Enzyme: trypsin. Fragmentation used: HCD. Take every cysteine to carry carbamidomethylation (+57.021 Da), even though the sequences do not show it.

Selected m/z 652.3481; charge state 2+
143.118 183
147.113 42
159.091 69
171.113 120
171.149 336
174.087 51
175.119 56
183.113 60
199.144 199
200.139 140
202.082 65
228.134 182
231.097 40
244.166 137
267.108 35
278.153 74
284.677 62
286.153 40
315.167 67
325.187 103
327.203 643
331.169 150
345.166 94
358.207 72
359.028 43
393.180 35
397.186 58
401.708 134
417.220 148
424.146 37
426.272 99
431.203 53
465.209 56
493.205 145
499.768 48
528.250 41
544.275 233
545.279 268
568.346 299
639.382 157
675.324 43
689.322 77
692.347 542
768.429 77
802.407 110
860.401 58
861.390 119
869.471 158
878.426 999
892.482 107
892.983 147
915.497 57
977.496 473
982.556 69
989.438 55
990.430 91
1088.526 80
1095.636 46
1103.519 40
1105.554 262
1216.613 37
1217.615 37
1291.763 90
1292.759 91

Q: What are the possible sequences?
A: VVQVWFQNQR
Confidence: confident, 99%

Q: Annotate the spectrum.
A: 175.119 = y1+, 417.220 = y3+, 545.279 = y4+, 692.347 = y5+, 878.426 = y6+, 977.496 = y7+, 1105.554 = y8+, 199.144 = b2+, 327.203 = b3+, 426.272 = b4+, 286.153 = y2-NH3+, 528.250 = y4-NH3+, 675.324 = y5-NH3+, 431.203 = y6-NH3++, 1088.526 = y8-NH3+, 869.471 = b7-H2O+, 171.149 = a2+, 200.139 = int. VQ-CO, 228.134 = int. VQ, 159.091 = imm W

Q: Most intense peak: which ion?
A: The annotation at m/z 878.426 is y6+, which stands for the last 6 residues (WFQNQR), charge 1+.

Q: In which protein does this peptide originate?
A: LIM homeobox transcription factor 1-alpha (LMX1A, Q8TE12), residues 238 to 247; it is shared, with other genes numbering 1.